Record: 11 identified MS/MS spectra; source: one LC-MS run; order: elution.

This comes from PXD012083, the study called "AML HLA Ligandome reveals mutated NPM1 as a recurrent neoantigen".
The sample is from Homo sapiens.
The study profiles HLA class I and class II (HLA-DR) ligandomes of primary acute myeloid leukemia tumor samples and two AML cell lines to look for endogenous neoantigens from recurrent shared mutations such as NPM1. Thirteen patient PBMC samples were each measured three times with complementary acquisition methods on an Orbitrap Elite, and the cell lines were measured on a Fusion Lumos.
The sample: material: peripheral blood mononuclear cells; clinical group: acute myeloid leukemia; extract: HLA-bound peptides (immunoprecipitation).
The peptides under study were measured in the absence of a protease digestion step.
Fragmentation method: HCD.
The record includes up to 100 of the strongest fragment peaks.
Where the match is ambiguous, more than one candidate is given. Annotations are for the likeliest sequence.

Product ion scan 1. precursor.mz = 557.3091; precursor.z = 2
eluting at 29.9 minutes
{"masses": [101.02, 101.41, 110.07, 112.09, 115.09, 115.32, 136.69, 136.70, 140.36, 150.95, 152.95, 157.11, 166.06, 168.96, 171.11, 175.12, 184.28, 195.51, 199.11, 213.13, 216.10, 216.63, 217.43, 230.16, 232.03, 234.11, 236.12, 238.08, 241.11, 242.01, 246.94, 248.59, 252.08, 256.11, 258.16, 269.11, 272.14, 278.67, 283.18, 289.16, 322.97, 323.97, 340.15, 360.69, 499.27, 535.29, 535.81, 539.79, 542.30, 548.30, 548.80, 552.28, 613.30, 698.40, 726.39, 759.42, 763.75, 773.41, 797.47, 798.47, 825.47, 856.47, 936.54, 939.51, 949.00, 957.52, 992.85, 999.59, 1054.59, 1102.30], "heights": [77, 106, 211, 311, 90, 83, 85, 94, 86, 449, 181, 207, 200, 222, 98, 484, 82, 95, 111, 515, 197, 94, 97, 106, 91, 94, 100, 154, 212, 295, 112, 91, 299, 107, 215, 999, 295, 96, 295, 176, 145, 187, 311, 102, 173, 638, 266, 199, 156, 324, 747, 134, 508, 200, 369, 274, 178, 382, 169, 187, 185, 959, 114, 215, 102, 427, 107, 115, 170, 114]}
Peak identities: 112.09 [immonium R-17] | 157.11 [y1-18] | 175.12 [y1] | 230.16 [a2] | 258.16 [b2] | 272.14 [y2-17] | 289.16 [y2] | 499.27 [b5] | 548.30 [prec-18^2] | 548.80 [prec-17^2] | 613.30 [b6] | 698.40 [a7] | 726.39 [b7] | 759.42 [y7] | 797.47 [a8] | 825.47 [b8] | 856.47 [y8] | 939.51 [b9] | 957.52 [y9]
Peptide call: RTPSGNLVNR
Confidence: firm
Could also be: none
Molecular formula: C45H80N18O15
Calculated monoisotopic mass: 1112.6051 Da

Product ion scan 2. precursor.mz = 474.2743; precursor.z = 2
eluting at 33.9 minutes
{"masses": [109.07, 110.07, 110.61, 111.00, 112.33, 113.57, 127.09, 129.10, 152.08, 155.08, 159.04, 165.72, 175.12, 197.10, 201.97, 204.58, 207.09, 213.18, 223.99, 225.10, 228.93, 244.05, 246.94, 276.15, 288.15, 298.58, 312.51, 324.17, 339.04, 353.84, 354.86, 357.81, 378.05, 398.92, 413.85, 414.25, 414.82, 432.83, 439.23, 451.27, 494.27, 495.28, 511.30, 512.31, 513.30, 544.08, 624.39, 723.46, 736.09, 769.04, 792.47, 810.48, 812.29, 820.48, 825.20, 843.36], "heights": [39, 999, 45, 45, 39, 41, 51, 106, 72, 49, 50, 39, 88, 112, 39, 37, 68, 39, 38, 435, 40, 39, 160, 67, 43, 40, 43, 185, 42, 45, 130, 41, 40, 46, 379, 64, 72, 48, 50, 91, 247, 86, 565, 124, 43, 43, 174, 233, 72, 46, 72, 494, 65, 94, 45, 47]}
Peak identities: 110.07 [immonium H] | 175.12 [y1] | 197.10 [a2] | 207.09 [b2-18] | 225.10 [b2] | 324.17 [b3] | 414.25 [y4] | 494.27 [y5-17] | 511.30 [y5] | 624.39 [y6] | 723.46 [y7] | 792.47 [y8-18] | 810.48 [y8]
Peptide call: HSVIPPAAR
Confidence: firm
Could also be: none
Molecular formula: C42H70N14O11
Calculated monoisotopic mass: 946.5348 Da

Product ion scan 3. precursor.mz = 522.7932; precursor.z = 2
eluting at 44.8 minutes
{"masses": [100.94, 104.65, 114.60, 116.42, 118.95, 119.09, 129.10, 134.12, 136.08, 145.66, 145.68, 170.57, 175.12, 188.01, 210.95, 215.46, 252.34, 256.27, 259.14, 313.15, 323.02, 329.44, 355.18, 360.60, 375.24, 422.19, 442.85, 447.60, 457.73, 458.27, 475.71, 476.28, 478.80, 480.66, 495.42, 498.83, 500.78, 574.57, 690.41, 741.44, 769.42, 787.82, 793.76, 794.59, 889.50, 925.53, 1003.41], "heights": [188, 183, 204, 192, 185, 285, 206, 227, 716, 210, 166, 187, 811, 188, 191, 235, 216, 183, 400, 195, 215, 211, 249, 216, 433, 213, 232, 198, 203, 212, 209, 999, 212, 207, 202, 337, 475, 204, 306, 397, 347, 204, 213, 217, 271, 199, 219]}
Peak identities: 175.12 [y1] | 259.14 [y2-17] | 355.18 [b3] | 375.24 [y3] | 458.27 [y4-18] | 476.28 [y4] | 690.41 [y6] | 769.42 [b7]
Peptide call: (-17.03)-QSRTITVTR
Confidence: firm
Could also be: none
Molecular formula: C43H77N15O15
Calculated monoisotopic mass: 1043.5724 Da

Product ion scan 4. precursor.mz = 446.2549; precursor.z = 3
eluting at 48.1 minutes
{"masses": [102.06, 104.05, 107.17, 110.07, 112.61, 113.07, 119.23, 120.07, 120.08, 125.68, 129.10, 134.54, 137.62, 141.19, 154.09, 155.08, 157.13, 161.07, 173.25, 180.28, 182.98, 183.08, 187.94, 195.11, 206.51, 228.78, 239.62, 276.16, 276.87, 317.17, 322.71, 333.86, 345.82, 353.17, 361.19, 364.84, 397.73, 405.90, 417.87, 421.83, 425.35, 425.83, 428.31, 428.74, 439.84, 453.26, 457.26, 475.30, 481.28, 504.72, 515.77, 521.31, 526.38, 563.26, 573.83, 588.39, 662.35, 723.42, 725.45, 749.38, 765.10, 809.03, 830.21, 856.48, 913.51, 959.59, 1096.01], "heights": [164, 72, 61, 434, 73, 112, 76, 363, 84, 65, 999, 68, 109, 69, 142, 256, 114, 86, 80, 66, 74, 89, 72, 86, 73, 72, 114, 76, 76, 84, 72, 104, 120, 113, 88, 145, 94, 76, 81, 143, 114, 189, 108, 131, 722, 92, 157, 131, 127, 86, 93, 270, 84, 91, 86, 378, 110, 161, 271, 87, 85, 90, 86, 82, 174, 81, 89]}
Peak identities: 102.06 [y1-18] | 104.05 [immonium M] | 110.07 [immonium H] | 120.07 [y1] | 155.08 [a2] | 183.08 [b2] | 317.17 [int(KGM)] | 428.74 [y7^2] | 457.26 [y8^2] | 475.30 [y4] | 481.28 [b5] | 521.31 [y9^2] | 573.83 [b10^2] | 588.39 [y5] | 725.45 [y6] | 749.38 [b7] | 856.48 [y7] | 913.51 [y8]
Peptide call: (-17.03)-QAIKGMHIRKAT
Confidence: firm
Could also be: none
Molecular formula: C58H101N19O15S
Calculated monoisotopic mass: 1335.7445 Da

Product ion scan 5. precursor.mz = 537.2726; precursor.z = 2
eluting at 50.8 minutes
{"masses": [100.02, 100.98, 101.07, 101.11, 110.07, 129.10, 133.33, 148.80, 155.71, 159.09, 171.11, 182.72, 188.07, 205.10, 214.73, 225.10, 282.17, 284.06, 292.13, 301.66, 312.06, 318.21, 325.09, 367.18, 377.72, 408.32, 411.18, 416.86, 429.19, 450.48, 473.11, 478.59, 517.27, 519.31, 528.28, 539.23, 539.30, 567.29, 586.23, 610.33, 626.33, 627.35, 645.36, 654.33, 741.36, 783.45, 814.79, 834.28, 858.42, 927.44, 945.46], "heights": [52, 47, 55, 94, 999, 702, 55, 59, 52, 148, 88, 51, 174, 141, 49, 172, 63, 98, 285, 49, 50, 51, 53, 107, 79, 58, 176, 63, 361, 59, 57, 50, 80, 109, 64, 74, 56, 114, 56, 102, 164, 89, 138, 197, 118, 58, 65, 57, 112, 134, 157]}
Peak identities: 101.07 [immonium Q] | 101.11 [a1] | 110.07 [immonium H] | 159.09 [immonium W] | 205.10 [y1] | 225.10 [int(HS)] | 292.13 [y2] | 367.18 [int(TQH)] | 411.18 [y3-18] | 429.19 [y3] | 539.23 [y4-18] | 627.35 [b6-18] | 645.36 [b6] | 858.42 [y7] | 927.44 [y8-18] | 945.46 [y8]
Peptide call: KSSLTQHSW
Confidence: firm
Could also be: none
Molecular formula: C47H72N14O15
Calculated monoisotopic mass: 1072.5302 Da

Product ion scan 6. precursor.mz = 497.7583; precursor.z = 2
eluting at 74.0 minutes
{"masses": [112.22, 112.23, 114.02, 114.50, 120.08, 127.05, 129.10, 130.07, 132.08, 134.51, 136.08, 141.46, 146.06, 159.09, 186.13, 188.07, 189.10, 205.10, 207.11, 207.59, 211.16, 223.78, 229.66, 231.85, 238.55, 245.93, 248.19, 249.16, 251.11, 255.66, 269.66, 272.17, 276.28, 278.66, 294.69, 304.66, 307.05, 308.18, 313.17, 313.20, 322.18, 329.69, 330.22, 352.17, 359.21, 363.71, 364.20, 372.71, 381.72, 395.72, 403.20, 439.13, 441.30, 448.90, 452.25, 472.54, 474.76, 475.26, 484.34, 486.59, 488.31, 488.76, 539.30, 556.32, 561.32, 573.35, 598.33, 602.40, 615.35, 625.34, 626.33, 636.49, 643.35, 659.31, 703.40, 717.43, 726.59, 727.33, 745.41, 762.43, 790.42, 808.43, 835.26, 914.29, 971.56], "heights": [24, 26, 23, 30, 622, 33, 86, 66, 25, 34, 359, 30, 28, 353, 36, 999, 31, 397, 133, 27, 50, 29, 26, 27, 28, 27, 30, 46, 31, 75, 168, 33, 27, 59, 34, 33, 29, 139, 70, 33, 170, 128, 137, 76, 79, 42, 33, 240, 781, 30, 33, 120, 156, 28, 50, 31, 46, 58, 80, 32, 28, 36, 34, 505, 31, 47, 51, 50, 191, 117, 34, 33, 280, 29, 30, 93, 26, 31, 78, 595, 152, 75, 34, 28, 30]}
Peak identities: 120.08 [immonium F] | 159.09 [immonium W] | 205.10 [y1] | 269.66 [b5-18^2] | 278.66 [b5^2] | 313.17 [b6-18^2] | 313.20 [b3] | 322.18 [b6^2] | 352.17 [y2] | 395.72 [b7^2] | 441.30 [b4] | 488.76 [prec-18^2] | 539.30 [b5-17] | 556.32 [b5] | 615.35 [a6] | 625.34 [b6-18] | 626.33 [b6-17] | 643.35 [b6] | 762.43 [a7] | 790.42 [b7]
Peptide call: RVGKDSFW
Confidence: firm
Could also be: none
Molecular formula: C46H67N13O12
Calculated monoisotopic mass: 993.5032 Da

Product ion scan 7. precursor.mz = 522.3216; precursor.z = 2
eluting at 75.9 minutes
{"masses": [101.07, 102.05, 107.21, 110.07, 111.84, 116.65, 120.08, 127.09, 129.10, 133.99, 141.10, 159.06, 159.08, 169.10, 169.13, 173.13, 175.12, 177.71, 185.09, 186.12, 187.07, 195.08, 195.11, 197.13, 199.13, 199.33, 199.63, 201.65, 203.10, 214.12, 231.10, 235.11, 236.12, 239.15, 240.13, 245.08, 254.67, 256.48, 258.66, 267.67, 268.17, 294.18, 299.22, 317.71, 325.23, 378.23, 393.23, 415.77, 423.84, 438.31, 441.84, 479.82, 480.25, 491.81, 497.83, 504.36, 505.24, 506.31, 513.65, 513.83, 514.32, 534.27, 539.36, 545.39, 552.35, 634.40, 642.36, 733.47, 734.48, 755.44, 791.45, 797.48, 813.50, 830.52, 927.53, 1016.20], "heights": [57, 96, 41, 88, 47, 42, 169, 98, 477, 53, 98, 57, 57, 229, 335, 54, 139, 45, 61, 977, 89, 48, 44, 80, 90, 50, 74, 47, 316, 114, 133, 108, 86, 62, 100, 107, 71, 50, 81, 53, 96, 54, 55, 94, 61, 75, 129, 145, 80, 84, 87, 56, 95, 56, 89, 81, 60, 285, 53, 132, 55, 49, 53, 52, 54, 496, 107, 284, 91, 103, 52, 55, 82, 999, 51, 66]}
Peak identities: 120.08 [immonium F] | 169.13 [int(VP-28)] | 175.12 [y1] | 186.12 [a2] | 197.13 [int(VP)] | 214.12 [b2] | 317.71 [y5^2] | 393.23 [y3] | 415.77 [y7^2] | 438.31 [int(PVKL)] | 506.31 [y4] | 634.40 [y5] | 733.47 [y6] | 813.50 [y7-17] | 830.52 [y7]
Peptide call: NVPVKLFAR
Confidence: firm
Could also be: none
Molecular formula: C49H82N14O11
Calculated monoisotopic mass: 1042.6287 Da

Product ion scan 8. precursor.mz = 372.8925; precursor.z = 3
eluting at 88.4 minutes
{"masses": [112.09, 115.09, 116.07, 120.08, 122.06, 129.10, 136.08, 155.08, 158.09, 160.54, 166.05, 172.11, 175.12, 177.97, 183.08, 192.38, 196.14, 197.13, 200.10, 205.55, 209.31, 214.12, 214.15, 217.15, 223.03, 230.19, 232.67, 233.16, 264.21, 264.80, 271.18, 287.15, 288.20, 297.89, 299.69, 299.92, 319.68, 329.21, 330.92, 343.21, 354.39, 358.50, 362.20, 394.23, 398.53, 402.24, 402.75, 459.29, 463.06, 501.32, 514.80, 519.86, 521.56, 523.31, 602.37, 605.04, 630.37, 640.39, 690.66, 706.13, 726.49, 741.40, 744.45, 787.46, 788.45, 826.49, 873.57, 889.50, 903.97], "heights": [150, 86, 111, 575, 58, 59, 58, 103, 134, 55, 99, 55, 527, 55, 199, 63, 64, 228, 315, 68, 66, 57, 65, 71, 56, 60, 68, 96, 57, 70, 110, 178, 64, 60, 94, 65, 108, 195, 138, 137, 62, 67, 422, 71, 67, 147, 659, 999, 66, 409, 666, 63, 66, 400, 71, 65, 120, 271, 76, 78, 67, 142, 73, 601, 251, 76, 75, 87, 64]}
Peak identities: 112.09 [immonium R-17] | 120.08 [immonium F] | 158.09 [y1-17] | 172.11 [a2] | 175.12 [y1] | 183.08 [b2-17] | 200.10 [b2] | 214.12 [int(VN)] | 271.18 [y2-17] | 288.20 [y2] | 329.21 [y5^2] | 394.23 [y6-17^2] | 402.24 [y3] | 402.75 [y6^2] | 459.29 [y7^2] | 501.32 [y4] | 514.80 [y8-17^2] | 523.31 [y8^2] | 640.39 [y5-17] | 787.46 [y6-17]
Peptide call: AQIFRVNLR
Confidence: firm
Could also be: none
Molecular formula: C50H85N17O12
Calculated monoisotopic mass: 1115.6564 Da

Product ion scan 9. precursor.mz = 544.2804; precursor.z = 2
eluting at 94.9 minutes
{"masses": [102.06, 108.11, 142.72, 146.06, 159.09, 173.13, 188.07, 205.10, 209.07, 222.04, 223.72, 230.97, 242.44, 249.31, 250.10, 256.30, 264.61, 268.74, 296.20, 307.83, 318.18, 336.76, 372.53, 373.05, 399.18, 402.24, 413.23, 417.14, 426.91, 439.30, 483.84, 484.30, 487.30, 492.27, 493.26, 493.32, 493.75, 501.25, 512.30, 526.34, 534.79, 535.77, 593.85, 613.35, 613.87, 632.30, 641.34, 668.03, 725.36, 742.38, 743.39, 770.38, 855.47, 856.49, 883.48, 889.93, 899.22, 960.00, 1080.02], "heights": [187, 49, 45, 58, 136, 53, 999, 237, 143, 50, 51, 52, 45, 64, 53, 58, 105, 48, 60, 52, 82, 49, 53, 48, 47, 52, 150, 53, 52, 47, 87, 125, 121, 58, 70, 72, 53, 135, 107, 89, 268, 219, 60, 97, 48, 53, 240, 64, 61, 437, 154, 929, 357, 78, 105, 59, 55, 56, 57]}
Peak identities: 102.06 [immonium E] | 159.09 [immonium W] | 205.10 [y1] | 318.18 [y2] | 413.23 [b4] | 484.30 [a5] | 512.30 [b5] | 535.77 [prec-17^2] | 613.35 [a6] | 641.34 [b6] | 770.38 [b7] | 855.47 [a8] | 883.48 [b8]
Peptide call: RGAQVEEIW
Confidence: firm
Could also be: none
Molecular formula: C48H74N14O15
Calculated monoisotopic mass: 1086.5458 Da

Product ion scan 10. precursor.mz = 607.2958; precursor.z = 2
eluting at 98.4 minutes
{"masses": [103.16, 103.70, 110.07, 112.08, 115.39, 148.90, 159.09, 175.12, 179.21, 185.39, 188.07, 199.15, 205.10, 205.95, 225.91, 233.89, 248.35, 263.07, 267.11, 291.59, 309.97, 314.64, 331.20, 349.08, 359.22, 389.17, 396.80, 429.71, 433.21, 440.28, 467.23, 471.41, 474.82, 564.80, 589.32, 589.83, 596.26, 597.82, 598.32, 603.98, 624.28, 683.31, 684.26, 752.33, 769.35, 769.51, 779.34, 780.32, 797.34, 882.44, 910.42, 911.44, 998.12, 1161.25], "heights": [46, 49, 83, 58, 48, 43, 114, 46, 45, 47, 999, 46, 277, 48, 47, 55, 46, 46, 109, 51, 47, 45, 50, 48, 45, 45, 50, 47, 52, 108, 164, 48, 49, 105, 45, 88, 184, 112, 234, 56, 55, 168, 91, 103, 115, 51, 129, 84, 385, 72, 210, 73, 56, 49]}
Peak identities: 110.07 [immonium H] | 159.09 [immonium W] | 205.10 [y1] | 467.23 [b4] | 596.26 [b5] | 683.31 [b6] | 779.34 [b7-18] | 780.32 [b7-17] | 797.34 [b7] | 882.44 [a8] | 910.42 [b8]
Peptide call: ISEHESNLVW
Confidence: firm
Could also be: none
Molecular formula: C54H80N14O18
Calculated monoisotopic mass: 1212.5775 Da

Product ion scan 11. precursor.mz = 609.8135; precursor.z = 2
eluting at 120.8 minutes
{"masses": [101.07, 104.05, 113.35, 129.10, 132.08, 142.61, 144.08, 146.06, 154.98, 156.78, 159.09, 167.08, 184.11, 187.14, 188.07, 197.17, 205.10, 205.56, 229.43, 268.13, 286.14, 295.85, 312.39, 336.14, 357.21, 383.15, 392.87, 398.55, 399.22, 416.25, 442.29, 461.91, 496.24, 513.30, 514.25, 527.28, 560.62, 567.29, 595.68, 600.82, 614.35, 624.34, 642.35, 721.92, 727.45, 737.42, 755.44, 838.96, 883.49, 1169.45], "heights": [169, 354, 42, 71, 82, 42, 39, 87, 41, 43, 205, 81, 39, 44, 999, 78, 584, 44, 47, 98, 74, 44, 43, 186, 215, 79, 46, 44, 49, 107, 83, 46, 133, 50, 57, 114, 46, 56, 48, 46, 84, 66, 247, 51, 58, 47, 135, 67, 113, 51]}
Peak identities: 101.07 [immonium Q] | 104.05 [immonium M] | 159.09 [immonium W] | 205.10 [y1] | 268.13 [int(PST-18)] | 286.14 [int(PST)] | 336.14 [y2] | 357.21 [b3] | 399.22 [int(PSTL)] | 527.28 [int(PSTLQ)] | 614.35 [a6] | 624.34 [b6-18] | 642.35 [b6] | 737.42 [b7-18] | 755.44 [b7] | 883.49 [b8]
Peptide call: KIDPSTLQMW
Confidence: firm
Could also be: none
Molecular formula: C55H87N13O16S
Calculated monoisotopic mass: 1217.6114 Da